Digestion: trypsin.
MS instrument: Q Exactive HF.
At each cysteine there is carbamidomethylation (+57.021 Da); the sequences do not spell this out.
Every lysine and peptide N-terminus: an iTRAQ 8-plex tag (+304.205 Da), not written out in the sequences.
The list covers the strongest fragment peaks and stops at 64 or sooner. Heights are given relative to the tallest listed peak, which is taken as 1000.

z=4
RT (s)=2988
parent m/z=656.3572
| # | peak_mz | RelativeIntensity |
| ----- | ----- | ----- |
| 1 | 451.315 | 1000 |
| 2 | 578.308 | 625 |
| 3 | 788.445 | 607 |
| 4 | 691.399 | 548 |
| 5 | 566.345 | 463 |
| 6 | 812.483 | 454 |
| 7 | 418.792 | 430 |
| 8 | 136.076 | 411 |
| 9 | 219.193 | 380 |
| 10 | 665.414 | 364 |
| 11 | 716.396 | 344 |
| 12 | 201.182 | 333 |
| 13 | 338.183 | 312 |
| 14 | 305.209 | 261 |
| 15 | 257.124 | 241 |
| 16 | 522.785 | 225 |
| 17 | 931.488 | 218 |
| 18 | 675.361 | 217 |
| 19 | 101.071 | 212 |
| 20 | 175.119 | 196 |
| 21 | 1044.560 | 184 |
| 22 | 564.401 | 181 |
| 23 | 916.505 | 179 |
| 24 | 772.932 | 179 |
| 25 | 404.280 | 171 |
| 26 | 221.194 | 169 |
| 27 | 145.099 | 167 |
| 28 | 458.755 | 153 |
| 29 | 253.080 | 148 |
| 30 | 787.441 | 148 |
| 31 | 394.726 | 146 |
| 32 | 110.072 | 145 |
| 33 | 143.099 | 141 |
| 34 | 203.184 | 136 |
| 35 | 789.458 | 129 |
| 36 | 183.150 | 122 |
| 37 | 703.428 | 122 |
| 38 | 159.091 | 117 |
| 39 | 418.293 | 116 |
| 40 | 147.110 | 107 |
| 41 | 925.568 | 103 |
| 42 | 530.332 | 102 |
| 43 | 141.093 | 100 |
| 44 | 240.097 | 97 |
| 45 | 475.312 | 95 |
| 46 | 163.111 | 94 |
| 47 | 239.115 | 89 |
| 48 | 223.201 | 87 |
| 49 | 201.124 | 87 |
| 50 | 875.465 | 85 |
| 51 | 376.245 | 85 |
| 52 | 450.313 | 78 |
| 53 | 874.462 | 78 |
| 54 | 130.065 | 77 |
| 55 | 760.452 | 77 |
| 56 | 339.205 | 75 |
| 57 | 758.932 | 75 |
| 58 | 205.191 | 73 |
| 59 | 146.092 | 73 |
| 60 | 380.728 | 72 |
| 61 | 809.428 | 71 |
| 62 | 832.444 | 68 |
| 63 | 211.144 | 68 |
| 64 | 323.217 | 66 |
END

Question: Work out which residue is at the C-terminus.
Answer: Arginine, symbol R.

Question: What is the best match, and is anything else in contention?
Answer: VKPFGEDYFGSAGEELLR 99%

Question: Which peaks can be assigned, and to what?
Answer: 136.08 is immonium Y, 175.12 is y1+, 404.28 is b1+, 418.79 is b2++, 530.33 is y4+, 691.40 is b7++, 716.40 is y6+, 772.93 is b8++, 787.44 is y7+, 874.46 is y8+, 875.47 is y8+ 13C, 931.49 is y9+
Probable second peptide in the scan: ASDPIQQLFVDK (3+, m/z 657.05): 451.32 is y1+, 566.35 is y2+, 578.31 is b3+, 665.41 is y3+, 675.36 is b4+, 788.45 is b5+, 812.48 is y4+, 916.51 is b6+, 925.57 is y5+, 1044.56 is b7+